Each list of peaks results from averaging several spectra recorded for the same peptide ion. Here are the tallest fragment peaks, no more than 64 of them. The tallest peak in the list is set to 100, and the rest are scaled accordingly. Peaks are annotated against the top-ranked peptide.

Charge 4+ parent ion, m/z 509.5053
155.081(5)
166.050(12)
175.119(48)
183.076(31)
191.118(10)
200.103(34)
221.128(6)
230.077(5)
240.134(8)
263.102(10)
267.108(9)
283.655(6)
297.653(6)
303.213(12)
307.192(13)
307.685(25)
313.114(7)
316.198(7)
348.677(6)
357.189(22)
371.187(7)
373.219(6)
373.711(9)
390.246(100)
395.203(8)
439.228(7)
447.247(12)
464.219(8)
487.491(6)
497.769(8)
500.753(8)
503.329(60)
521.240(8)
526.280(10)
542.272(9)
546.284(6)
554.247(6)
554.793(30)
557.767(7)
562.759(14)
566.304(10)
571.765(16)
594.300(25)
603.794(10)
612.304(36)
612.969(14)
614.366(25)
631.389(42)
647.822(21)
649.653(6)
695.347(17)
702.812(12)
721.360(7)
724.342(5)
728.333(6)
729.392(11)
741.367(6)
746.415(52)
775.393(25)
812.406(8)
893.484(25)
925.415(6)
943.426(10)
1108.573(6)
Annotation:
y1+ +R	175.119
y2+ +K	303.213
y3+ +S	390.246
y4+ +I	503.329
y5+ +Q	631.389
y5++	316.198
y6+ +D	746.415
y6++	373.711
y7+ +F	893.484
y7++	447.247
y8++ +T	497.769
y9++ +G	526.280
y10+ +G	1108.573
y10++	554.793
y11++ +N(+0.98)	612.304
y12++ +A	647.822
y13++ +F	721.360
b2+ +AQ	200.103
b5+ +KEH	594.300
b5++	297.653
b6+ +F	741.367
b6++	371.187
b7+ +A	812.406
b8++ +N(+0.98)	464.219
b10++ +GG	521.240
b11++ +T	571.765
b13++ +FD	702.812
y3-NH3+	373.219
y5-NH3+	614.366
y5-H2O++	307.192
y5-NH3++	307.685
y6-NH3+	729.392
y11-NH3++	603.794
b2-NH3+	183.076
b4-H2O+	439.228
b6-NH3+	724.342
b11-H2O++	562.759
a5+	566.304
int(N(+0.98)GG)	230.077
int(FD)	263.102
int(EH)	267.108
int(KEH)	395.203
int(KEHF)	542.272
Best hit: AQKEHFAN(+0.98)GGTFDQISKR
ID confidence: 99%
Runners-up: none
Mods: deamidation on N8
Elemental formula: C88H135N27O29
Calculated mass: 2033.9919 Da
Cleavages seen: 14 of 17
Taxon: Escherichia coli

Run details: The sample derives from Escherichia coli. Fragmentation technique: HCD.